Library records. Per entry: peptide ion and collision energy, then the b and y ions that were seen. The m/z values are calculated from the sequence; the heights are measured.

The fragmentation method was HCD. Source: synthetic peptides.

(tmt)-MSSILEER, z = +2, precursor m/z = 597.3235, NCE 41
> 175.119,1000 (y1)
> 304.162,840 (y2)
> 361.211,210 (b1)
> 433.204,40 (y3)
> 448.243,230 (b2)
> 535.275,790 (b3)
> 546.288,100 (y4)
> 648.359,610 (b4)
> 659.372,60 (y5)
> 746.404,60 (y6)
> 761.443,310 (b5)
> 833.436,170 (y7)
> 890.485,180 (b6)

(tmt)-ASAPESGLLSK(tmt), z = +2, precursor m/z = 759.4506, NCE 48
> 301.207,740 (b1)
> 376.276,240 (y1)
> 388.239,1000 (b2)
> 459.276,410 (b3)
> 463.308,290 (y2)
> 556.329,20 (b4)
> 576.392,110 (y3)
> 685.372,80 (b5)
> 689.476,20 (y4)
> 746.497,30 (y5)
> 772.404,50 (b6)
> 829.425,100 (b7)
> 833.529,40 (y6)
> 942.509,30 (b8)
> 962.572,10 (y7)
> 1059.625,30 (y8)

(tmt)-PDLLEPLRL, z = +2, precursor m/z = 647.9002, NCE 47
> 132.102,10 (y1)
> 288.203,120 (y2)
> 401.287,20 (y3)
> 442.250,1000 (b2)
> 498.340,430 (y4)
> 555.334,620 (b3)
> 627.382,70 (y5)
> 668.418,370 (b4)
> 740.466,250 (y6)
> 797.461,330 (b5)
> 853.551,180 (y7)
> 894.513,20 (b6)
> 968.578,20 (y8)

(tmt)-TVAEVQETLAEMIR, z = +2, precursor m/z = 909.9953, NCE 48
> 175.119,650 (y1)
> 288.203,110 (y2)
> 331.218,880 (b1)
> 419.243,270 (y3)
> 430.286,470 (b2)
> 501.323,440 (b3)
> 548.286,60 (y4)
> 619.323,70 (y5)
> 630.366,1000 (b4)
> 729.434,380 (b5)
> 732.407,50 (y6)
> 833.455,80 (y7)
> 857.493,180 (b6)
> 962.498,30 (y8)
> 986.536,100 (b7)
> 1087.583,50 (b8)
> 1090.556,30 (y9)
> 1189.625,60 (y10)
> 1389.704,40 (y12)
> 1488.773,20 (y13)

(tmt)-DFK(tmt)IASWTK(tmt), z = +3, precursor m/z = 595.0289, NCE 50
> 345.197,1000 (b1)
> 376.276,370 (y1)
> 425.265,210 (b3 2+)
> 477.323,360 (y2)
> 481.807,120 (b4 2+)
> 492.266,360 (b2)
> 517.326,90 (b5 2+)
> 560.842,40 (b6 2+)
> 663.403,160 (y3)
> 750.435,120 (y4)
> 821.472,120 (y5)
> 849.523,130 (b3)
> 962.608,40 (b4)
> 1033.645,20 (b5)
> 1120.677,10 (b6)

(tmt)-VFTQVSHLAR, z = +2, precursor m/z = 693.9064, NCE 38
> 175.119,1000 (y1)
> 246.156,90 (y2)
> 329.239,560 (b1)
> 476.307,170 (b2)
> 496.299,50 (y4)
> 514.790,170 (b7 2+)
> 571.332,40 (b8 2+)
> 577.355,150 (b3)
> 583.331,110 (y5)
> 606.851,60 (b9 2+)
> 682.399,70 (y6)
> 705.413,250 (b4)
> 804.482,190 (b5)
> 810.458,120 (y7)
> 891.514,300 (b6)
> 911.506,140 (y8)
> 1058.574,370 (y9)
> 1212.694,140 (b9)

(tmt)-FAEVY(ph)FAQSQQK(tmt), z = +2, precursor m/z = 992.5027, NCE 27
> 376.276,1000 (y1)
> 377.239,450 (b1)
> 448.276,340 (b2)
> 504.334,350 (y2)
> 577.318,660 (b3)
> 632.393,190 (y3)
> 676.387,450 (b4)
> 719.425,430 (y4)
> 847.484,190 (y5)
> 918.521,190 (y6)
> 919.416,400 (b5)
> 1065.589,360 (y7)
> 1137.522,250 (b7)
> 1265.581,210 (b8)
> 1308.619,370 (y8)
> 1407.687,250 (y9)
> 1607.767,180 (y11)
> 1608.730,290 (b11)

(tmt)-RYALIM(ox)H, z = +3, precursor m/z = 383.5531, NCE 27
> 156.077,956 (y1)
> 193.639,78 (b1 2+)
> 275.171,22 (b2 2+)
> 303.112,44 (y2)
> 310.690,78 (b3 2+)
> 367.232,389 (b4 2+)
> 416.196,33 (y3)
> 423.774,1000 (b5 2+)
> 497.291,533 (b6 2+)
> 529.280,22 (y4)
> 620.372,11 (b3)
> 733.456,100 (b4)
> 846.540,78 (b5)

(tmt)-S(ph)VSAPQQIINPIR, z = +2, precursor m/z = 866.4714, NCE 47
> 175.119,1000 (y1)
> 288.203,40 (y2)
> 385.256,640 (y3)
> 397.169,310 (b1)
> 499.299,260 (y4)
> 575.341,80 (y10 2+)
> 612.383,180 (y5)
> 654.306,240 (b4)
> 725.467,130 (y6)
> 853.525,110 (y7)
> 879.417,60 (b6)
> 981.584,50 (y8)
> 1078.637,320 (y9)
> 1149.674,80 (y10)
> 1236.706,80 (y11)
> 1335.774,60 (y12)

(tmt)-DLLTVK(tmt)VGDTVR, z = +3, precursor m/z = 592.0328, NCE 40
> 175.119,980 (y1)
> 274.187,90 (y2)
> 345.197,620 (b1)
> 375.235,1000 (y3)
> 458.281,400 (b2)
> 490.262,40 (y4)
> 502.309,50 (y7 2+)
> 547.283,150 (y5)
> 551.843,60 (y8 2+)
> 564.873,460 (b6 2+)
> 571.365,350 (b3)
> 602.367,130 (y9 2+)
> 614.407,140 (b7 2+)
> 642.918,80 (b8 2+)
> 646.352,160 (y6)
> 658.909,120 (y10 2+)
> 672.413,280 (b4)
> 700.432,940 (b9 2+)
> 715.451,270 (y11 2+)
> 750.956,180 (b10 2+)
> 771.481,150 (b5)
> 800.490,180 (b11 2+)
> 1003.610,80 (y7)
> 1102.678,50 (y8)
> 1128.739,20 (b6)
> 1203.726,90 (y9)
> 1316.810,30 (y10)

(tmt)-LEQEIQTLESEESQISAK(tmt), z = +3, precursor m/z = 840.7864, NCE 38
> 343.254,47 (b1)
> 376.276,500 (y1)
> 388.247,109 (y5 2+)
> 447.313,375 (y2)
> 472.297,78 (b2)
> 534.345,1000 (y3)
> 600.355,109 (b3)
> 647.429,438 (y4)
> 729.398,609 (b4)
> 775.488,94 (y5)
> 842.482,500 (b5)
> 862.520,141 (y6)
> 970.541,344 (b6)
> 991.562,78 (y7)
> 1071.588,234 (b7)
> 1120.605,16 (y8)
> 1184.672,78 (b8)
> 1207.637,31 (y9)
> 1313.715,125 (b9)
> 1336.679,31 (y10)
> 1400.747,31 (b10)
> 1449.763,16 (y11)